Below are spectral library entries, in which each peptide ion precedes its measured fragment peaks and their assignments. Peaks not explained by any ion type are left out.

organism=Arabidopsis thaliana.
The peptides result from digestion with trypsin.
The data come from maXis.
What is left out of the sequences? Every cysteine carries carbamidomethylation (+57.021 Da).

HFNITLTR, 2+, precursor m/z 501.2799
> 228.133 10.0 <NI internal>;
> 257.140 66.0 <a2>;
> 259.140 31.8 <y2-NH3>;
> 262.118 32.1 <FN internal>;
> 267.128 5.8 <b2-H2O>;
> 276.167 11.4 <y2>;
> 285.132 32.3 <b2>;
> 372.222 11.8 <y3-NH3>;
> 381.167 30.5 <b3-H2O>;
> 382.154 6.6 <b3-NH3>;
> 389.250 18.2 <y3>;
> 399.179 9.7 <b3>;
> 473.271 11.5 <y4-NH3>;
> 476.248 7.6 <FNIT internal>;
> 490.297 30.0 <y4>;
> 603.381 26.0 <y5>;
> 700.399 14.5 <y6-NH3>;
> 717.427 75.9 <y6>;
> 847.477 5.4 <y7-NH3>;
> 864.493 100.0 <y7>
Estimated probability: 99%

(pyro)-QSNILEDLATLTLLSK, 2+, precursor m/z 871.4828
> 313.112 29.1 <b3>;
> 347.229 16.7 <y3>;
> 398.201 66.7 <a4>;
> 426.194 100.0 <b4>;
> 674.452 32.3 <y6>;
> 775.492 30.8 <y7>;
> 846.538 16.7 <y8>;
> 959.614 34.1 <y9>;
> 1074.641 20.9 <y10>;
> 1203.665 15.8 <y11>
Estimated probability: 99%